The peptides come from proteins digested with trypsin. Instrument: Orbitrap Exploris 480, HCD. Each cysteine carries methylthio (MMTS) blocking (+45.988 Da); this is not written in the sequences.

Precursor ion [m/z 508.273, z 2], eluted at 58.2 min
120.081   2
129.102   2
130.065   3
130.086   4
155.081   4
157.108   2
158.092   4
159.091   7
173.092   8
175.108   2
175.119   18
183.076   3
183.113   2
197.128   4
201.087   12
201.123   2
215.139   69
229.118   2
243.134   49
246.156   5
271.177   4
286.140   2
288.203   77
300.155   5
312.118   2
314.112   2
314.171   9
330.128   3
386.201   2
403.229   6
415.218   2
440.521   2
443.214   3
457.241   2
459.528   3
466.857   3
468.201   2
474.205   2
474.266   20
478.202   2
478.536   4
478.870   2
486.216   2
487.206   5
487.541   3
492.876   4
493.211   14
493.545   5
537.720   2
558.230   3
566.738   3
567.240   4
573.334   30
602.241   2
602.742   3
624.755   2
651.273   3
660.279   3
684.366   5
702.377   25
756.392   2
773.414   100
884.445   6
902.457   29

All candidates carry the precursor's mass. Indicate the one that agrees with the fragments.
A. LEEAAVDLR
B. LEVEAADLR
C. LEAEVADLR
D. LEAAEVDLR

Answer C: LEAEVADLR.

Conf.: near certain, 99%
Assigned peaks: y7 (773.414), y2 (288.203), a2 (215.139), b2 (243.134), y5 (573.334), y8 (902.457), y6 (702.377), y4 (474.266), y1 (175.119), int. EA (201.087), b3 (314.171), int. EA-CO (173.092), y3 (403.229), y8-H2O (884.445), int. AEV (300.155), y6-H2O (684.366), y1-NH3 (158.092), y2-NH3 (271.177), int. EA-H2O (183.076), b4 (443.214), int. EAE (330.128), int. EAE-H2O (312.118), int. EV-CO (201.123), int. VAD (286.140), y4-NH3 (457.241), y3-NH3 (386.201), int. EV (229.118), y7-NH3 (756.392), y1-H2O (157.108), a4 (415.218)